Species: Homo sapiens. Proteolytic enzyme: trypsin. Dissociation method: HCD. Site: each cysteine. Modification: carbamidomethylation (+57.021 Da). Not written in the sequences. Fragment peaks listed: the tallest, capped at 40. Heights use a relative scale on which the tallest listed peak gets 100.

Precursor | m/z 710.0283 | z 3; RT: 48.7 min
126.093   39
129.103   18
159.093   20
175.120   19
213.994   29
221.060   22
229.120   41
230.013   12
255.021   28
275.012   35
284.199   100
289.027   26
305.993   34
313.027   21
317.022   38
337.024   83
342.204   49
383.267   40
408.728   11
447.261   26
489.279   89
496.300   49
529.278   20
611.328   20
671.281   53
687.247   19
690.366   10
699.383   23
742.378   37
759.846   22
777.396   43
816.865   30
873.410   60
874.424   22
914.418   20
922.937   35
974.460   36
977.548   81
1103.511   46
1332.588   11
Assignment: [+42.0106]-IKVLNADTQETMMDHALR (confidence 0.98)
PTMs: acetylation on the N-terminus
Theoretical neutral mass: 2127.0453 Da
Species: Homo sapiens
Ion assignments: 175.12: y1, 496.30: y4, 611.33: y5, 742.38: y6, 873.41: y7, 974.46: y8, 1103.51: y9, 759.85: y13++, 816.87: y14++, 922.94: y16++, 284.20: b2, 383.27: b3, 914.42: y16-NH3++